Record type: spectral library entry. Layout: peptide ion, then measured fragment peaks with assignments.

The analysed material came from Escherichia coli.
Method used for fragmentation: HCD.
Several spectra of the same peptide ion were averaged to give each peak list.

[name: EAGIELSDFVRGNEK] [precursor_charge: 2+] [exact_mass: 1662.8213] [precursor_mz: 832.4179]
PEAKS
(129.102;5606) [y1-H2O+]
(130.086;3095) [y1-NH3+]
(143.118;5926)
(147.113;3977) [y1+]
(183.076;4500) [b2-H2O+]
(212.103;5193)
(258.108;5710) [b3+]
(325.187;10000)
(343.197;4307)
(353.182;4863) [b4-H2O+]
(823.410;4327) [precursor-H2O++]
(849.456;4863) [y7+]
(964.486;3854) [y8+]
(1051.515;9354) [y9+]
(1164.600;6609) [y10+]
(1293.642;7508) [y11+]
Assignment confidence: high, 99%

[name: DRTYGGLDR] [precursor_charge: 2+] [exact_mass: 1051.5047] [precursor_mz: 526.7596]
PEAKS
(74.061;1270) [imm(T)]
(75.056;1110)
(84.045;1234)
(84.081;3359)
(86.097;6912) [imm(L/I)]
(88.040;696) [a1+]
(101.071;804)
(110.072;4157)
(112.087;1426) [imm(R-NH3)]
(115.087;1077)
(120.081;1934)
(127.087;948)
(129.066;866)
(129.102;8375)
(130.086;1013)
(136.076;4315) [imm(Y)]
(141.066;735)
(147.113;1396)
(157.097;1679)
(157.133;2794)
(158.092;1308) [y1-NH3+]
(169.061;1009)
(172.072;2084)
(175.119;8907) [y1+]
(183.113;674)
(185.128;1377)
(186.087;2387)
(200.139;1155)
(226.155;1062)
(228.134;1150) [internal GGL]
(235.144;1943)
(240.134;1031)
(241.130;714)
(255.109;2074) [b2-NH3+]
(272.135;766) [b2+]
(273.118;825) [y2-NH3+]
(276.167;1593)
(436.726;785)
(460.247;685) [y4+]
(460.733;1028) [y8-NH3++]
(469.246;10000) [y8++]
(496.253;737)
(502.263;671)
(504.746;753)
(505.256;1593)
(505.812;670)
(506.312;1146)
(509.756;1508)
(517.271;1774) [y5+]
(517.754;2690) [precursor-H2O++]
(518.248;2242) [precursor-NH3++]
(612.284;888)
(650.288;802) [b6+]
(657.370;1609)
(657.881;1003)
(680.335;1446) [y6+]
(682.226;849)
(763.372;1509) [b7+]
(776.359;796)
(781.384;2192) [y7+]
(797.255;812)
(868.291;2100)
(878.400;2868) [b8+]
(979.575;852)
Assignment confidence: high, 99%

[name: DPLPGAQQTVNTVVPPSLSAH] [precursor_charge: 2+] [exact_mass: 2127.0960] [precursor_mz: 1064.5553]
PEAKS
(156.077;1008) [y1+]
(175.119;208)
(185.092;226) [a2+]
(213.087;573) [b2+]
(226.119;260) [internal PGA]
(227.114;299) [y2+]
(308.161;279) [b3-H2O+]
(314.146;491) [y3+]
(326.171;514) [b3+]
(341.145;289)
(354.177;628) [internal PGAQ]
(371.203;122)
(395.230;220) [internal PPSL]
(427.230;217) [y4+]
(469.204;199)
(483.240;134)
(514.262;242) [y5+]
(535.288;285)
(551.283;237) [b6+]
(553.299;545) [internal PPSLSA]
(565.271;253)
(566.268;112)
(571.310;404)
(583.284;244) [internal PGAQQT]
(611.315;533) [y6+]
(652.365;117)
(664.342;300)
(665.336;153)
(679.341;289) [b7+]
(682.353;410)
(690.358;384) [y7-H2O+]
(708.368;10000) [y7+]
(779.381;163)
(796.396;263)
(797.390;169)
(807.433;1082) [y8+]
(809.437;117)
(879.435;130)
(892.971;135) [y18-H2O++]
(893.468;282) [y18-NH3++]
(897.444;169)
(901.975;750) [y18++]
(906.504;195) [y9+]
(908.448;184) [b9+]
(978.501;237)
(979.497;237)
(989.508;176) [b10-H2O+]
(996.511;309)
(1007.532;489)
(1077.569;264)
(1078.559;373)
(1096.583;654)
(1121.590;516)
(1210.612;120)
(1220.664;214) [y12+]
(1222.619;136)
(1303.667;173) [b13-H2O+]
(1304.662;186) [b13-H2O+ isotope]
(1321.699;390)
(1403.726;257) [b14-NH3+]
(1420.745;372) [b14+]
(1432.745;130) [y14-NH3+]
(1560.801;116) [y15-NH3+]
(1802.940;331) [y18+]
Assignment confidence: high, 99%

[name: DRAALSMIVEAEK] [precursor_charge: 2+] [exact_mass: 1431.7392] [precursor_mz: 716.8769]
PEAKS
(102.055;1196) [imm(E)]
(110.071;579)
(120.080;788)
(129.102;5780) [y1-H2O+]
(130.086;3738) [y1-NH3+]
(136.075;746)
(147.112;6646) [y1+]
(157.133;1864) [internal AL-CO]
(159.076;767)
(175.119;1214)
(185.128;718) [internal AL]
(185.164;439)
(199.180;10000)
(201.123;753) [internal LS]
(223.155;324)
(227.174;2532)
(229.118;1641) [internal VE]
(240.134;1477)
(255.108;1131) [b2-NH3+]
(258.144;3617) [y2-H2O+]
(272.134;764) [b2+]
(272.160;405) [internal ALS]
(276.155;2955) [y2+]
(284.196;871)
(311.169;647)
(326.146;559) [b3-NH3+]
(329.181;586) [y3-H2O+]
(347.191;5108) [y3+]
(429.729;775) [b8++]
(448.179;370)
(458.223;1090) [y4-H2O+]
(476.235;2279) [y4+]
(479.262;941) [b9++]
(527.293;604) [b5+]
(561.267;1201)
(575.302;1606) [y5+]
(628.340;8960)
(659.360;1610) [y12++]
(674.345;550)
(741.424;2136)
(745.365;3323) [b7+]
(830.454;876) [a8+]
(858.450;5288) [b8+]
(904.487;1759)
(906.457;656) [y8+]
(929.517;1141) [a9+]
(957.515;2997) [b9+]
(991.519;1005)
(992.504;552)
(1048.547;2126)
(1049.535;1011)
(1058.561;832) [a10+]
(1086.557;4183) [b10+]
(1129.595;568) [a11+]
(1149.576;693)
(1157.595;2208) [b11+]
(1161.610;680) [y11+]
(1171.610;598)
(1188.582;553)
(1206.605;3611)
(1258.633;767) [a12+]
(1286.635;2775) [b12+]
Assignment confidence: high, 99%